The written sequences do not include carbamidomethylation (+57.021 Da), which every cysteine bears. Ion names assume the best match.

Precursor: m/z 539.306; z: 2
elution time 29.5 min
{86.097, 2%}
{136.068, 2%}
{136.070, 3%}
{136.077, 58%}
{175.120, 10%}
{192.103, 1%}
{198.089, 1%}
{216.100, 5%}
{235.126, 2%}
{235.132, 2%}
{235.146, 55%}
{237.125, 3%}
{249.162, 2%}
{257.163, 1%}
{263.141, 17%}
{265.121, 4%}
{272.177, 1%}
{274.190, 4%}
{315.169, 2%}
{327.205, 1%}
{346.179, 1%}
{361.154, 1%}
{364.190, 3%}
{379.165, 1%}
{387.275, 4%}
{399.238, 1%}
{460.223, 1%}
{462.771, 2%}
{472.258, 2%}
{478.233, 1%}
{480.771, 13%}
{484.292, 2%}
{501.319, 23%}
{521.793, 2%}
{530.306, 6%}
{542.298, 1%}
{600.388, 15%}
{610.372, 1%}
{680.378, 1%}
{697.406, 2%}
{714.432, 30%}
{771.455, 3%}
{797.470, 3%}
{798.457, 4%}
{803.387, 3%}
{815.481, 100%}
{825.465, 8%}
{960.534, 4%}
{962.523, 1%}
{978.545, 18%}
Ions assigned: 815.481 = y7 | 136.077 = imm. Y | 235.146 = a2 | 714.432 = y6 | 501.319 = y4 | 978.545 = y8 | 263.141 = b2 | 600.388 = y5 | 480.771 = y8-H2O++ | 175.120 = y1 | 530.306 = prec-H2O++ | 216.100 = internal-TN | 960.534 = y8-H2O | 798.457 = y7-NH3 | 274.190 = y2 | 387.275 = y3 | 265.121 = internal-YT | 237.125 = internal-YT-CO | 364.190 = b3 | 797.470 = y7-H2O | 484.292 = y4-NH3 | 315.169 = internal-TNV | 86.097 = imm. L/I | 697.406 = y6-NH3 | 198.089 = internal-TN-H2O | 399.238 = y7-H2O++ | 460.223 = b4-H2O | 379.165 = internal-YTN | 327.205 = internal-VNL | 346.179 = b3-H2O | 478.233 = b4 | 257.163 = y2-NH3 | 361.154 = internal-YTN-H2O
Peptide: VYTNVNLVR
Reliability: very strong
Elemental formula: C48H80N14O14
Intensity explained: 92%
Order not shown by the fragments: none

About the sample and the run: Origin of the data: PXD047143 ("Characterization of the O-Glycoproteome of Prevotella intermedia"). Taxon: Prevotella intermedia ATCC 25611 = DSM 20706. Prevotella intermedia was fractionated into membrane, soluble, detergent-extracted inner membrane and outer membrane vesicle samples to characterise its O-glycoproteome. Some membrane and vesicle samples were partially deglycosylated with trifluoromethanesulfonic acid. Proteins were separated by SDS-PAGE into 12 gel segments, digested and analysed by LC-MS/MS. The sample: strain: ATCC 25611. Protein digestion was performed with trypsin. Instrument | Orbitrap Fusion Lumos.